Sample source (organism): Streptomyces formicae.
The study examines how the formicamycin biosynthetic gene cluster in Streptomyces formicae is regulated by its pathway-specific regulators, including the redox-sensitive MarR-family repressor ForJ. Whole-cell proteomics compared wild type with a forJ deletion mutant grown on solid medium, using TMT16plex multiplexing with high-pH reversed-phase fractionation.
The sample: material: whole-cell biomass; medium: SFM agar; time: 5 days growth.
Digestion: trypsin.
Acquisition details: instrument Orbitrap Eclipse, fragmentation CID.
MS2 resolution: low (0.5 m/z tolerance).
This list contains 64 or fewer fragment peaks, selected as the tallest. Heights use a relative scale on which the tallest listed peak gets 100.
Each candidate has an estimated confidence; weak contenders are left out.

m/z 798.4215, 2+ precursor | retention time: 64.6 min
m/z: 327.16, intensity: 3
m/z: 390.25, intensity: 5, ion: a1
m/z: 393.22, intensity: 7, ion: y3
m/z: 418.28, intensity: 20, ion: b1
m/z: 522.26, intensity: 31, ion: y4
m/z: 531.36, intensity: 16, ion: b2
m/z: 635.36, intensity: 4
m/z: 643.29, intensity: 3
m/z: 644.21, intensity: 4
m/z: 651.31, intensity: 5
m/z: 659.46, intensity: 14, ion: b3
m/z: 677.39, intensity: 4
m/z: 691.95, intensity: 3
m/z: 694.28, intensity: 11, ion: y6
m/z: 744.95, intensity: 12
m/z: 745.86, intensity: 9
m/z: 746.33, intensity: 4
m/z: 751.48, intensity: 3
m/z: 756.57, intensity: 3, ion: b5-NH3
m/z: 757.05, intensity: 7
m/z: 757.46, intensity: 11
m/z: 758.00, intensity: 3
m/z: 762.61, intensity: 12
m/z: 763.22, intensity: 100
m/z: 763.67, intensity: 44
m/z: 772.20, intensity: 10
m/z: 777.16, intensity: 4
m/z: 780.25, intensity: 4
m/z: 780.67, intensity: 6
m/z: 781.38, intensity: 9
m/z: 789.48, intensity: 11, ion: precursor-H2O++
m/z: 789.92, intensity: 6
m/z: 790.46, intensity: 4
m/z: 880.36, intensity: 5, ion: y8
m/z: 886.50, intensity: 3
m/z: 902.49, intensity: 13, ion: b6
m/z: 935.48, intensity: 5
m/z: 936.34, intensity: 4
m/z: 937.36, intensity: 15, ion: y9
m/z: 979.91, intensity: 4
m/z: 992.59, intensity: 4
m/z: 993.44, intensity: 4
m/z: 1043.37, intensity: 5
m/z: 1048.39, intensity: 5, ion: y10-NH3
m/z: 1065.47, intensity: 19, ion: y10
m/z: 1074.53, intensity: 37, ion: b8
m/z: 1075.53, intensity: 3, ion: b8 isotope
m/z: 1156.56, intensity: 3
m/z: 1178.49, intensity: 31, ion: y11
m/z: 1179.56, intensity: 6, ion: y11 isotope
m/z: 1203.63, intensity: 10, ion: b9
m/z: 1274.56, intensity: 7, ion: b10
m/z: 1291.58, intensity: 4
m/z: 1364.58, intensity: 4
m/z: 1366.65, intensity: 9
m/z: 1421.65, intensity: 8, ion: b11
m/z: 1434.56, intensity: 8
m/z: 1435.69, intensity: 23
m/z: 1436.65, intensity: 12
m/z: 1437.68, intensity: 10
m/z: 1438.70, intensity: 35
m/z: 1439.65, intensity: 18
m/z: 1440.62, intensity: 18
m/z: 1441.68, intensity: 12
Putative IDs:
1. (+304.21)-LIQGGEGDEAFR (confidence 99%)
Molecular formula: C63[13C]7H111N17[15N]2O23; Bond coverage: 9 of 11; Source protein: DNA helicase RecQ (KY5_4721, A0A291QDG1); Organism: Streptomyces formicae